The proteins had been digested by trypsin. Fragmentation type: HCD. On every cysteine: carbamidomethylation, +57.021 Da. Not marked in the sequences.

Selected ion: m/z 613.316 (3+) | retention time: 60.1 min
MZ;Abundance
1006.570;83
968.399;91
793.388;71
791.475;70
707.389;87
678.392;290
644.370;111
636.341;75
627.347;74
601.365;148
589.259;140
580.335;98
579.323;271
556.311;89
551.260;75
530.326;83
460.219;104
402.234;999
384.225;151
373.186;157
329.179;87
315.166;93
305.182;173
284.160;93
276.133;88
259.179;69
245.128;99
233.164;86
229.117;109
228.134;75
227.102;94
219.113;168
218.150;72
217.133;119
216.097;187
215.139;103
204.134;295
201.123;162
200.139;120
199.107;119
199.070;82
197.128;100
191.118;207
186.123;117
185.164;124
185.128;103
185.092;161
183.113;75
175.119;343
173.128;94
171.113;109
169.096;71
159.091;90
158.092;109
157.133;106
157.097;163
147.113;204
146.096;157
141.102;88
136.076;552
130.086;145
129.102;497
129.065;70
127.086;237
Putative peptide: SPFQEYTDLLAK[+43.0058]PTGK
P(correct): 85%
Elemental formula: C83H128N20O27; Intensity explained: 44%; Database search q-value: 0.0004; Neutral mass: 1836.926 Da; Stretches of unproven order: S1-P2, F3-Q4, Y6-D8, A11-K12
Fragment assignments:
| m/z | ion |
|---|---|
| 129.10 | y1-H2O |
| 130.09 | y1-NH3 |
| 136.08 | immonium Y |
| 147.11 | y1 |
| 157.10 | a2 |
| 185.09 | b2 |
| 186.12 | y2-H2O |
| 204.13 | y2 |
| 305.18 | y3 |
| 373.19 | PFQ internal |
| 384.23 | y4-H2O |
| 402.23 | y4 |
| 460.22 | b4 |
| 556.31 | y5-NH3 |
| 589.26 | b5 |
| 627.35 | y6-NH3 |
| 644.37 | y6 |
| 968.40 | b8 |